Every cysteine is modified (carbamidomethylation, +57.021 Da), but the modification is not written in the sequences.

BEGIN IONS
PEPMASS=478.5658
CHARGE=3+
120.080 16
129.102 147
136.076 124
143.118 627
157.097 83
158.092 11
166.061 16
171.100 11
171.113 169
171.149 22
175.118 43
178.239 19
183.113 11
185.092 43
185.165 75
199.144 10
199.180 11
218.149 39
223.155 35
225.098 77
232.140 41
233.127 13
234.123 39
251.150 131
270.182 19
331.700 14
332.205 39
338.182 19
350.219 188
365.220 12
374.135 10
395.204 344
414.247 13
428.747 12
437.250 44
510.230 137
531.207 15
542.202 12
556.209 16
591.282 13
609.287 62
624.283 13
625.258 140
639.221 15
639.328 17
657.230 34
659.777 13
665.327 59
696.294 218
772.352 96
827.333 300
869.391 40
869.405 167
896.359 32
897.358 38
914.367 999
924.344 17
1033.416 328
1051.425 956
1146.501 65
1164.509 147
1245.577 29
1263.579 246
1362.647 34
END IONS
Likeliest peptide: AVVLHSMADDYGR
Match confidence: almost certain
PTMs: none
Calculated mass: 1432.6769 Da
Error: -0.9 ppm
Share of listed intensity explained: 82%
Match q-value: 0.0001
Organism: Trichoplusia ni
Residues the ladder does not order: none
Interpreted peaks: 136.076 is imm(Y); 143.118 is a2; 158.092 is y1-NH3; 171.113 is b2; 171.149 is internal VV-CO; 175.118 is y1; 199.144 is internal VV; 223.155 is internal LH-CO; 225.098 is internal HS; 232.140 is y2; 251.150 is internal LH; 270.182 is b3; 338.182 is internal LHS; 350.219 is internal VLH; 395.204 is y3; 437.250 is internal VLHS; 510.230 is y4; 625.258 is y5; 696.294 is y6; 827.333 is y7; 896.359 is y8-H2O; 914.367 is y8; 1033.416 is y9-H2O; 1051.425 is y9; 1146.501 is y10-H2O; 1164.509 is y10; 1245.577 is y11-H2O; 1263.579 is y11; 1362.647 is y12

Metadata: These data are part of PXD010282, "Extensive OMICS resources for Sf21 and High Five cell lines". The study's record names Spodoptera frugiperda and Trichoplusia ni. Sample details: strain: High Five; material: cells; extract: tryptic peptides, high pH reversed-phase prefractionated; method: MaxQuant Andromeda peak list, HCD FTMS. Proteins were subjected to digestion with trypsin. Fragments with a clear isotope pattern were recalculated as singly charged ions.